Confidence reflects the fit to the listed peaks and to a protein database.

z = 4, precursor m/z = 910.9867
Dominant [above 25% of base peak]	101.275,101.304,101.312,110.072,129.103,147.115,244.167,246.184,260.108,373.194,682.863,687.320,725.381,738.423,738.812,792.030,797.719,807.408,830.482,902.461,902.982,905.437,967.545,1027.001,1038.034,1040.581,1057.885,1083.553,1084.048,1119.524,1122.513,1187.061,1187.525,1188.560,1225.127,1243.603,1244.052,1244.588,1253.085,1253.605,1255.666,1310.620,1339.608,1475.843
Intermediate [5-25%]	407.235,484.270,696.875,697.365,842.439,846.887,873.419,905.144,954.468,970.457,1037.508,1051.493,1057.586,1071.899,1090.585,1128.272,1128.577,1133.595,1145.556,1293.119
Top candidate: MQLVNEAPSDREPHYATIIPANLIHPLNVYPK
Certainty: fairly confident, 90%
Close rivals: nothing close
Modified residues: none | Calculated monoisotopic mass: 3639.8872 Da | Bond coverage: 10 of 31 | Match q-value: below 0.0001 | Organism: Acididesulfobacillus acetoxydans | Precursor neutral mass: 3639.918 Da | Order not shown by the fragments: M1-Q2, V4-S9, D10-I18, P20-I24, P26-V29
Identified fragments: 110.072 (imm H) | 129.103 (y(1)-H2O) | 147.115 (y(1)) | 244.167 (y(2)) | 260.108 (b(2)) | 373.194 (b(3)) | 407.235 (y(3)) | 484.270 (y(8)++) | 738.423 (y(13)++) | 830.482 (y(7)) | 967.545 (y(8)) | 970.457 (b(9)) | 1027.001 (b(18)++) | 1083.553 (b(19)++) | 1084.048 (b(19)++ isotope) | 1475.843 (y(13))

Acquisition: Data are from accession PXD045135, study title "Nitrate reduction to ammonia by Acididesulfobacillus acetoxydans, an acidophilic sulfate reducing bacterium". The sample analysed here came from Acididesulfobacillus acetoxydans. The sample: strain: DSM 29876; material: cells; medium: anoxic basal medium with glycerol and yeast extract; time: mid-exponential phase; treatment: nitrate as electron acceptor (20 mM nitrate). Digestion was done with trypsin. Spectra from Orbitrap Exploris 480, fragmentation method HCD.